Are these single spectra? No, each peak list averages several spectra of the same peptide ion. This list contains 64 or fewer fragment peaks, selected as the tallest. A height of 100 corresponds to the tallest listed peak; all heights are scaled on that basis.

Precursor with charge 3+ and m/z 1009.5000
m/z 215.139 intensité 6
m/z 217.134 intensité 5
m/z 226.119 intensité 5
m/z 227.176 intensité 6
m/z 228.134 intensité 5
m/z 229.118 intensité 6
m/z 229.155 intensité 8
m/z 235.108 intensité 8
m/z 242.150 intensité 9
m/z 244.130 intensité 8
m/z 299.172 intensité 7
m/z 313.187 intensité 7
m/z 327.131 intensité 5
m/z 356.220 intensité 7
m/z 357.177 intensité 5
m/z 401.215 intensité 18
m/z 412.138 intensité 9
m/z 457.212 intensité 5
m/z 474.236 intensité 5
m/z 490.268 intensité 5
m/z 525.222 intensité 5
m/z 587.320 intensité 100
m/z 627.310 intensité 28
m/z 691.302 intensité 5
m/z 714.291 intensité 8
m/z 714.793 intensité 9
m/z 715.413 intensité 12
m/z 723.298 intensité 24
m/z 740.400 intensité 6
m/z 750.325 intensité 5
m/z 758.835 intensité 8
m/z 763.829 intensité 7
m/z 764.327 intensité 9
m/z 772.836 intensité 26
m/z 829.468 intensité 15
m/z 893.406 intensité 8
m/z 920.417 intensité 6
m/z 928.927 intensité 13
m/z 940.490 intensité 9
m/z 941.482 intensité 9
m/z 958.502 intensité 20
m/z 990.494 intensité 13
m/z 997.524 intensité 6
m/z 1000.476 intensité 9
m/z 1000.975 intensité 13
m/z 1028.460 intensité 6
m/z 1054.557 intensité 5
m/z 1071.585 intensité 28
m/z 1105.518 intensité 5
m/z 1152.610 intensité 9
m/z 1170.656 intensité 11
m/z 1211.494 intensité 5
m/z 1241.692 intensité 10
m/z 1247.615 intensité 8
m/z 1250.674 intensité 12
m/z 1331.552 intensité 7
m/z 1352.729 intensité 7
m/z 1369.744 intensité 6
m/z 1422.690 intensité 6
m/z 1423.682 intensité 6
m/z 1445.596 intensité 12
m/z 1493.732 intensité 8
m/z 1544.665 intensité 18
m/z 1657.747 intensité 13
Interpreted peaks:
490.268	y(4)
587.320	y(5)
715.413	y(6)
958.502	y(8)
1071.585	y(9)
1170.656	y(10)
1241.692	y(11)
1369.744	y(12)
235.108	b(2)
1331.552	b(12)
1445.596	b(13)
723.298	b(13)++
1544.665	b(14)
772.836	b(14)++
1657.747	b(15)
893.406	b(16)++
928.927	b(17)++
228.134	y(2)-H2O
229.118	y(2)-NH3
940.490	y(8)-H2O
941.482	y(8)-NH3
1054.557	y(9)-NH3
1352.729	y(12)-NH3
714.291	b(13)-H2O++
714.793	b(13)-NH3++
763.829	b(14)-H2O++
764.327	b(14)-NH3++
920.417	b(17)-NH3++
215.139	internal TL
242.150	internal IQ
299.172	internal QAV
313.187	internal IQA
357.177	internal LEN
Likeliest peptide: YATDDNNHEGTLNVIQAVLENKPPFNL 99%
Calculated monoisotopic mass: 3025.4781 Da
Explained intensity: 63%
Cleavages seen: 12 of 26

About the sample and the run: This sample is of Escherichia coli origin. Fragmentation by HCD.